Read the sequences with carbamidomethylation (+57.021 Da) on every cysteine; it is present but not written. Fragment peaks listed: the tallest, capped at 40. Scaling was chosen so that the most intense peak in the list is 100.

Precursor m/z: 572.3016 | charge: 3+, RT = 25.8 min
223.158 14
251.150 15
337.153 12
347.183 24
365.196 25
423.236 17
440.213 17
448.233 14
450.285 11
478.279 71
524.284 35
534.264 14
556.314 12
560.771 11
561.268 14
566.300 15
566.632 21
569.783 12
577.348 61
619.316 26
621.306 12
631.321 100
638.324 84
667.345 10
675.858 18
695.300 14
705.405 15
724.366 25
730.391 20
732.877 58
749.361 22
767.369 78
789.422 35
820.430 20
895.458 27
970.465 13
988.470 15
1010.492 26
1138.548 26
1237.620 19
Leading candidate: HINIVQDKENTTFR - 99%
PTMs: none | Elemental formula: C74H119N23O24 | Calculated mass: 1713.8798 Da | Intensity explained: 80% | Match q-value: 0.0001 | Observed mass: 1713.883 Da | Order not fixed by the main ion series: T12-R14
Peak annotations: 423.236 y3, 524.284 y4, 638.324 y5, 767.369 y6, 895.458 y7, 448.233 y7(2+), 1010.492 y8, 1138.548 y9, 569.783 y9(2+), 1237.620 y10, 619.316 y10(2+), 675.858 y11(2+), 732.877 y12(2+), 789.422 y13(2+), 251.150 b2, 365.196 b3, 478.279 b4, 577.348 b5, 705.405 b6, 820.430 b7, 621.306 y5-17, 749.361 y6-18, 560.771 y9-18(2+), 561.268 y9-17(2+), 667.345 y11-17(2+), 724.366 y12-17(2+), 347.183 b3-18, 223.158 a2, 450.285 a4, 566.300 p-18(3+), 566.632 p-17(3+)

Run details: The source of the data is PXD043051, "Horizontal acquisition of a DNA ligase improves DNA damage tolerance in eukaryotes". Sampled organism(s): Adineta vaga. Sample conditions: material: whole animal soluble protein extract. Proteolysis: trypsin. The experiment used timsTOF Pro as its mass spectrometer.